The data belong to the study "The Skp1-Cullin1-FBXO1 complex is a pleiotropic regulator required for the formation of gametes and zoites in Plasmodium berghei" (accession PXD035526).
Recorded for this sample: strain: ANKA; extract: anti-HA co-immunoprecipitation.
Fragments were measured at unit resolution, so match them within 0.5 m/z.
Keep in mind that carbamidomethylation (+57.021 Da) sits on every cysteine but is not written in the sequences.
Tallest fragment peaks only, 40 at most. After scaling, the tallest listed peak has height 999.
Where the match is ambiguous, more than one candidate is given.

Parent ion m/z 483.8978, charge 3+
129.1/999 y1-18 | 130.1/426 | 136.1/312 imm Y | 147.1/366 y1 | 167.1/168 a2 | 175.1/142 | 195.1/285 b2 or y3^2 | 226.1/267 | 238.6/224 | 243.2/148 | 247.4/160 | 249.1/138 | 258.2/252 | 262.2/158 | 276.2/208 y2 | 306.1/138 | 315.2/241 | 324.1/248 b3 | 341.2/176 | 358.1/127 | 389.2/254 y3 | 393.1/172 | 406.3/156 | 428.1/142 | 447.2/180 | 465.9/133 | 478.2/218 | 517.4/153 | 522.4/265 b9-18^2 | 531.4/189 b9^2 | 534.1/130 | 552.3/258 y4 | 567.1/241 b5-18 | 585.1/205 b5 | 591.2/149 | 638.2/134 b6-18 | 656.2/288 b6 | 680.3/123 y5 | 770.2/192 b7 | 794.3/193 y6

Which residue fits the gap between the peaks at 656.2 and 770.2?
The residue matching the gap of 114.0 is asparagine (N), residue mass 114.0.

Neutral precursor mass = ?
Multiplying (m/z − 1.00728) by 3 gives a neutral mass of 1448.672 Da.

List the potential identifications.
1) HGECTANKYLEK [almost certain, 99%]

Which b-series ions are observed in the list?
b3, b5, b6, b7 and b9.

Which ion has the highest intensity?
Ion y1-18 is the peak at m/z 129.1: the last residue (K), charge 1+ after loss of water.